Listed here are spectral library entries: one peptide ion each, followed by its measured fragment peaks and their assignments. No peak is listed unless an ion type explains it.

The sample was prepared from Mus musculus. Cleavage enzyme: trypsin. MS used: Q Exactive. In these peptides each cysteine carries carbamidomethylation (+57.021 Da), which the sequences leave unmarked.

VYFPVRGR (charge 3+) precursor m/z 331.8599
70.066 ... 0.55 "imm(P)"
72.081 ... 1.00 "imm(V)"
112.087 ... 0.11 "imm(R-NH3)"
120.081 ... 0.55 "imm(F)"
136.076 ... 0.98 "imm(Y)"
175.119 ... 0.10 "y1"
232.141 ... 0.05 "y2"
235.144 ... 0.13 "a2"
284.172 ... 0.25 "y5-NH3++"
292.684 ... 0.33 "y5++"
366.219 ... 0.44 "y6++"
447.749 ... 0.21 "y7++"
567.336 ... 0.16 "y5-NH3"
584.361 ... 0.17 "y5"
Est. probability: 0.99